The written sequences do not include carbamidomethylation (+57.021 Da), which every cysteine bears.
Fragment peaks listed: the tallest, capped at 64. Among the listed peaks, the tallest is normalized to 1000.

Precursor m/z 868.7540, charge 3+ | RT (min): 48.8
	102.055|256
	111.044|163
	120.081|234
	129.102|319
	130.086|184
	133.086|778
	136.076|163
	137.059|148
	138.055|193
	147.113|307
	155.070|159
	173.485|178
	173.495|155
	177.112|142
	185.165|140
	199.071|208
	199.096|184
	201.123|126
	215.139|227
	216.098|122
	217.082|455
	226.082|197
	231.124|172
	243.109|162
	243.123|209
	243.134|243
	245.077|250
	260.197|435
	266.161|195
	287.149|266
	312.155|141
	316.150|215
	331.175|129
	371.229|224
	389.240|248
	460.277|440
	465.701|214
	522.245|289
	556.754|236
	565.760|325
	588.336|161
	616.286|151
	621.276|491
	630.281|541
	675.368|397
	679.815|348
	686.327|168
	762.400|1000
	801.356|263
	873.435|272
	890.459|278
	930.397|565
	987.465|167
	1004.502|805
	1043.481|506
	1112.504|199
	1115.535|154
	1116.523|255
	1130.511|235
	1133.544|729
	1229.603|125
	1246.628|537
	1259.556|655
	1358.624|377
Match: KHSGFEDELSEVLENQSSQAELK
Assignment confidence: 99%
Mods: none | Share of listed intensity explained: 80% | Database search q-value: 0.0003 | Organism: Homo sapiens | Observed mass: 2603.240 Da
Labelled peaks: 102.055 = immonium E, 120.081 = immonium F, 129.102 = y1-H2O, 130.086 = y1-NH3, 147.113 = y1, 199.071 = int(SE-H2O), 201.123 = int(LS), 215.139 = int(EL-CO), 216.098 = int(QS), 217.082 = int(SE), 243.109 = int(NQ), 243.134 = int(EL), 245.077 = int(ED), 260.197 = y2, 266.161 = b2, 316.150 = int(SEV), 371.229 = y3-H2O, 389.240 = y3, 460.277 = y4, 465.701 = b8^2+, 522.245 = b9^2+, 556.754 = b10-H2O^2+, 565.760 = b10^2+, 588.336 = y5, 621.276 = b11-H2O^2+, 630.281 = b11^2+, 675.368 = y6, 679.815 = b12^2+, 686.327 = b6, 762.400 = y7, 801.356 = b7, 873.435 = y8-NH3, 890.459 = y8, 930.397 = b8, 1004.502 = y9, 1043.481 = b9, 1112.504 = b10-H2O, 1115.535 = y10-H2O, 1116.523 = y10-NH3, 1130.511 = b10, 1133.544 = y10, 1229.603 = y11-NH3, 1246.628 = y11, 1259.556 = b11, 1358.624 = b12

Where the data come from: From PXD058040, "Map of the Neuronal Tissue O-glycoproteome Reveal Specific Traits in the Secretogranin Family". Sample species: Homo sapiens. Sample details: strain: SH-SY5Y; material: conditioned culture medium (secretome); genotype: wild type; medium: serum-free RPMI. The enzyme used for digestion was trypsin. Fragmentation by HCD; spectra measured on Orbitrap Fusion.